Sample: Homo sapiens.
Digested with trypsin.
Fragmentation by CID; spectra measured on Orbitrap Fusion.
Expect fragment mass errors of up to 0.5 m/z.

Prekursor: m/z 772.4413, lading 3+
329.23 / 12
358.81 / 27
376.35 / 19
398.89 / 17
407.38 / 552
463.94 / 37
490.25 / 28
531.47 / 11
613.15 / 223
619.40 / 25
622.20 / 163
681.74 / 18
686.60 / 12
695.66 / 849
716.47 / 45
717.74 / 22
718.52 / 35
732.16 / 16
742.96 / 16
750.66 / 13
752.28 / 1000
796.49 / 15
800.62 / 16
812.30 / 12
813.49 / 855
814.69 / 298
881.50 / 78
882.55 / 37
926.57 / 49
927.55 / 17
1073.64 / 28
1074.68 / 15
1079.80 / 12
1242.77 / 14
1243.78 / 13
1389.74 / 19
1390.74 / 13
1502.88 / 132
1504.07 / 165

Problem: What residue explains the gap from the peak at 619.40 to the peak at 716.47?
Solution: It works out to 97.07, which fits proline (P) (residue mass 97.05).

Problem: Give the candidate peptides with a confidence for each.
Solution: {"[+229.1629]-VPVGGELPTYFLPPENK[+229.1629]": "99%"}

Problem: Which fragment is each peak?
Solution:
329.23,b1+
358.81,y4++
407.38,y5++
463.94,y6++
490.25,y2+
613.15,b10-H2O++
619.40,y3+
622.20,b10++
695.66,b11++
716.47,y4+
717.74,y10++
752.28,b12++
813.49,y5+
814.69,y5+ isotope
881.50,b7+
882.55,b7+ isotope
926.57,y6+
927.55,y6+ isotope
1073.64,y7+
1074.68,y7+ isotope
1242.77,b10+
1243.78,b10+ isotope
1389.74,b11+
1390.74,b11+ isotope
1502.88,b12+